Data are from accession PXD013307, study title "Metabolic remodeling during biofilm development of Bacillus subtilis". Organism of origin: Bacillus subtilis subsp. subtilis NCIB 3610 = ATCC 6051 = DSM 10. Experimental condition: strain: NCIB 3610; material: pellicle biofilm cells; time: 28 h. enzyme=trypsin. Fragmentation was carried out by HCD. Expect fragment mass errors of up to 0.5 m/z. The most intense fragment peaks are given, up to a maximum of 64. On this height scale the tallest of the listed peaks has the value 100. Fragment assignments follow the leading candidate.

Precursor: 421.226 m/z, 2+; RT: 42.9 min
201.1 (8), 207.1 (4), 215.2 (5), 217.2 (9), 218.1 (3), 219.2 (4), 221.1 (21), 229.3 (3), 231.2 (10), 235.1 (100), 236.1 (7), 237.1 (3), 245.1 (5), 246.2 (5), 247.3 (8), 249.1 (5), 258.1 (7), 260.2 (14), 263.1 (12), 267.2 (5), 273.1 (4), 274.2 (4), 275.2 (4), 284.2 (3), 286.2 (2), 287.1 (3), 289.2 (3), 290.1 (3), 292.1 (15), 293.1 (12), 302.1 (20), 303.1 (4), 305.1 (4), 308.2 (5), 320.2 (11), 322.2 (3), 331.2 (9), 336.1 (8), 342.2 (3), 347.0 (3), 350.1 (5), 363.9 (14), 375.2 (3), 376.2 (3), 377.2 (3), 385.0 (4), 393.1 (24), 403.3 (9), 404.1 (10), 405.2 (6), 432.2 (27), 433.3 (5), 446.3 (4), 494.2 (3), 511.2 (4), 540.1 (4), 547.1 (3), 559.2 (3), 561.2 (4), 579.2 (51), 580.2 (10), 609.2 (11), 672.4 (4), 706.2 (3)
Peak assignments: 260.2: y(2) +IK, 331.2: y(3) +A, 432.2: y(4) +T, 579.2: y(5) +F, 363.9: y(6)²⁺ +F, 263.1: b(2) +DF, 511.2: b(4) +FT, 245.1: b(2)-H2O, 393.1: b(3)-NH3, 235.1: a(2), 433.3: y(4) isotope, 580.2: y(5) isotope
Sequence: DFFTAIK
Posterior probability: 0.99
Runners-up: none
Theoretical neutral mass: 840.4382 Da
Bonds covered: 5 of 6
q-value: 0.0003
Source protein: Alpha-ketoglutaric semialdehyde dehydrogenase (gucD, P42236)
Location: 476-482
Organism: Bacillus subtilis